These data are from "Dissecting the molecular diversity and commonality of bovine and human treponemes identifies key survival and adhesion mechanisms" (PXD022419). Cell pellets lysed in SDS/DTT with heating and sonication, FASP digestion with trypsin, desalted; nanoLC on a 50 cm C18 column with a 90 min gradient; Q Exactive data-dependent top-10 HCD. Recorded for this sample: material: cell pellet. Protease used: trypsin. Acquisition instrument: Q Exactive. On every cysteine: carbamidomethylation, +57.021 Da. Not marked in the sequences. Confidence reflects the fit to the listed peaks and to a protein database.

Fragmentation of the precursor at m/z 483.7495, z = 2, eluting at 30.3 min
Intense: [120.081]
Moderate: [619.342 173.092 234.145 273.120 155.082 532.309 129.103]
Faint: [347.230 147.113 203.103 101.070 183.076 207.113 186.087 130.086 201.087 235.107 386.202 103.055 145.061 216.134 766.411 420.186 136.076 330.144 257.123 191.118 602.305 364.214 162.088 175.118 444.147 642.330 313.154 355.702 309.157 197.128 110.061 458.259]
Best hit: EAFSGQLSK (confidence 0.99)
Molecular formula: C42H67N11O15; Monoisotopic mass: 965.4818 Da; Precursor mass error: +2.7 ppm; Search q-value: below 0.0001; Protein: Galactoside ABC transporter permease (mglC, A0A0B7GQ93)
Peak annotations: 101.070 (imm(Q)), 120.081 (imm(F)), 129.103 (y1-H2O), 130.086 (y1-NH3), 145.061 (SG internal), 147.113 (y1), 173.092 (a2), 183.076 (b2-H2O), 186.087 (GQ internal), 201.087 (b2), 207.113 (FS-CO internal), 216.134 (y2-H2O), 234.145 (y2), 235.107 (FS internal), 273.120 (SGQ internal), 330.144 (b3-H2O), 347.230 (y3), 386.202 (SGQL internal), 420.186 (FSGQ internal), 458.259 (y4-NH3), 532.309 (y5), 619.342 (y6), 766.411 (y7)